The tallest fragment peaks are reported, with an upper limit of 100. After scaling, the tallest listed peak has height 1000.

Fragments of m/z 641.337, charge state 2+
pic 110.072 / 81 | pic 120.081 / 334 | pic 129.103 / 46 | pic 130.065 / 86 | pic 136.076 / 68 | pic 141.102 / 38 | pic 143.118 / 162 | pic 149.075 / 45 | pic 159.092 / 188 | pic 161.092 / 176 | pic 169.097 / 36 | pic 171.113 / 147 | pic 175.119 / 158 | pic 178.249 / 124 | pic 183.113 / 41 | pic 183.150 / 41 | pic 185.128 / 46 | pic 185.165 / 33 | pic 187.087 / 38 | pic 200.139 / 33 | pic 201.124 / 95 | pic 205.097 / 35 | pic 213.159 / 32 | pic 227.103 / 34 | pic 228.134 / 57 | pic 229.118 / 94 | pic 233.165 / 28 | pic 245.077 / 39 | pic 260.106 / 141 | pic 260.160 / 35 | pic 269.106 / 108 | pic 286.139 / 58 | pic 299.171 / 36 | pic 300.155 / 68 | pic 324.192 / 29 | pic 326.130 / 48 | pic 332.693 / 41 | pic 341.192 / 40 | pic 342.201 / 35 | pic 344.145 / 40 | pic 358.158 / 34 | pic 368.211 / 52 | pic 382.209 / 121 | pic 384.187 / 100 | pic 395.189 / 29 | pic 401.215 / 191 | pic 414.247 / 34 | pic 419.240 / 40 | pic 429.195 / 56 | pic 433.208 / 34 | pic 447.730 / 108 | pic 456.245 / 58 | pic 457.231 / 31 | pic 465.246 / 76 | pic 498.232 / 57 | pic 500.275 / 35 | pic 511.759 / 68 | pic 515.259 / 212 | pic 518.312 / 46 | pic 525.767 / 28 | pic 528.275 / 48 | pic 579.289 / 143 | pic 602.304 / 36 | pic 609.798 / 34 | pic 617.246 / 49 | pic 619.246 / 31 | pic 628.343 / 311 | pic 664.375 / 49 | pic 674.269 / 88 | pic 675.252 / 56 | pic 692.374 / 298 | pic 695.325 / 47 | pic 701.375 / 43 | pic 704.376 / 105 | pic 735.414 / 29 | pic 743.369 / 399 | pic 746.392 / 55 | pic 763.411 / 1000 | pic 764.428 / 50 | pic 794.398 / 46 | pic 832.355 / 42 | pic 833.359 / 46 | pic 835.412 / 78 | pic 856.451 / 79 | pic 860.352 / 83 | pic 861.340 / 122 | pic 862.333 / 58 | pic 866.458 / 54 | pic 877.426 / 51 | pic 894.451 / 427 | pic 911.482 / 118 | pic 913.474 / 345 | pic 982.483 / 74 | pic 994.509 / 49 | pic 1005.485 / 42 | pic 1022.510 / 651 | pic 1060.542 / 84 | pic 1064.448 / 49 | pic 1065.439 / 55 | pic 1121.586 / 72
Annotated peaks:
110.072	immonium H
161.092	y2+
201.124	a2+
229.118	b2+
260.160	y3+
299.171	NLA internal
382.209	b7++
447.730	b8++
465.246	b4+
511.759	b9++
579.289	b5+
664.375	a6+
692.374	b6+
735.414	a7+
763.411	b7+
866.458	a8+
877.426	b8-NH3+
894.451	b8+
994.509	a9+
1005.485	b9-NH3+
1022.510	b9+
1121.586	b10+
Interpretation: DLVHNLAMQVAA (confidence 99%)
Modified residues: none
Neutral mass: 1280.659 Da
Peptide ends: one end was not made by the enzyme

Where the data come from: Organism of origin: Moorella thermoacetica ATCC 39073. Sample details: strain: ATCC 39073. Proteins were proteolysed with trypsin. Mass spectrometer Orbitrap Fusion Lumos, fragmentation HCD.